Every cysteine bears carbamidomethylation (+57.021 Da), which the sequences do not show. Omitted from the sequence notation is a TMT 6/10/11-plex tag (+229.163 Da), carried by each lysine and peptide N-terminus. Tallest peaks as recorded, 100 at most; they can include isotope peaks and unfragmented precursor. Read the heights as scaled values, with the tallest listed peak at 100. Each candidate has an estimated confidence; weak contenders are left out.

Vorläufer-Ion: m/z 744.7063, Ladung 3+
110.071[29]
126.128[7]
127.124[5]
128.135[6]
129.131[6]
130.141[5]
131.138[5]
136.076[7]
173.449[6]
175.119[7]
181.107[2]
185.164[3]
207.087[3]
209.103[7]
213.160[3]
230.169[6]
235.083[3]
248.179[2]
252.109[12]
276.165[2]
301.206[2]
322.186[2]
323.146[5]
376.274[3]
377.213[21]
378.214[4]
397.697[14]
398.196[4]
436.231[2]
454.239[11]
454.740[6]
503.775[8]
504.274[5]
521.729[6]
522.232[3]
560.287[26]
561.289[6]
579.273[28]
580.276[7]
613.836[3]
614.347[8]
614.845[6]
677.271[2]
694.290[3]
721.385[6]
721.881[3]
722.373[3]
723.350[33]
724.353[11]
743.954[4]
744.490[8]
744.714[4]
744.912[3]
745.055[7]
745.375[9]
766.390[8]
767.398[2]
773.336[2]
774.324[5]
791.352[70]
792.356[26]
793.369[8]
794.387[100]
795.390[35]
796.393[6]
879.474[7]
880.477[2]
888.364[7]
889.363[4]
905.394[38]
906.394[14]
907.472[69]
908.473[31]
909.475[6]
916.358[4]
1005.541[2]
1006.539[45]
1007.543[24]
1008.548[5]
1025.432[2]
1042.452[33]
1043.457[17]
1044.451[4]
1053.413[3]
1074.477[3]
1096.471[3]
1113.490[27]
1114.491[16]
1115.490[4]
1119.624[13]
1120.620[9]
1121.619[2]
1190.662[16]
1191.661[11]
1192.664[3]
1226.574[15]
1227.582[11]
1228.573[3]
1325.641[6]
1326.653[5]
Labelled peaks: 175.119 [y1 +R]; 276.165 [y2 +T]; 377.213 [y3 +T]; 579.273 [y5 +SD]; 791.352 [y7 +PD]; 905.394 [y8 +N]; 1042.452 [y9 +H]; 521.729 [y9(2+)]; 1113.490 [y10 +A]; 1226.574 [y11 +I]; 1325.641 [y12 +V]; 301.206 [b1 +A]; 560.287 [b4 +SGD]; 723.350 [b5 +Y]; 794.387 [b6 +A]; 907.472 [b7 +I]; 1006.539 [b8 +V]; 1119.624 [b9 +I]; 1190.662 [b10 +A]; 721.385 [b12(2+) +HN]; 677.271 [y6-NH3]; 773.336 [y7-H2O]; 774.324 [y7-NH3]; 888.364 [y8-NH3]; 1025.432 [y9-NH3]; 1096.471 [y10-NH3]; 766.390 [a6]; 879.474 [a7]; 181.107 [internal-AH-CO]; 185.164 [internal-IV-CO]; 209.103 [internal-AH]; 213.160 [internal-IV]; 252.109 [internal-HN]; 322.186 [internal-IAH]; 323.146 [internal-AHN]; 436.231 [internal-IAHN]; 110.071 [immonium H]; 136.076 [immonium Y]; 230.169 [whole tag]; 126.128 [reporter ion]; 127.124 [reporter ion]; 128.135 [reporter ion]; 129.131 [reporter ion]; 130.141 [reporter ion]; 131.138 [reporter ion]; 378.214 [y3 iso1]; 522.232 [y9(2+) iso1]; 561.289 [b4 iso1]; 580.276 [y5 iso1]; 721.881 [b12(2+) iso1]; 724.353 [b5 iso1]; 767.398 [a6 iso1]; 792.356 [y7 iso1]; 795.390 [b6 iso1]; 796.393 [b6 iso2]; 880.477 [a7 iso1]; 889.363 [y8-NH3 iso1]; 906.394 [y8 iso1]; 908.473 [b7 iso1]; 909.475 [b7 iso2]; 1007.543 [b8 iso1]; 1008.548 [b8 iso2]; 1043.457 [y9 iso1]; 1114.491 [y10 iso1]; 1115.490 [y10 iso2]; 1120.620 [b9 iso1]; 1121.619 [b9 iso2]; 1191.661 [b10 iso1]; 1192.664 [b10 iso2]; 1227.582 [y11 iso1]; 1326.653 [y12 iso1]
Top hit: ASGDYAIVIAHNPDSDTTR
Assignment confidence: 99%
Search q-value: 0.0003
Species: Arabidopsis thaliana
Neutral mass: 2231.097 Da

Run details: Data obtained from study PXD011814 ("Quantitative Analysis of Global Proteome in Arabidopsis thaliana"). The sample is from Arabidopsis thaliana. The proteins were cleaved with trypsin. Mass spectrometer: Q Exactive. Fragmentation method: HCD.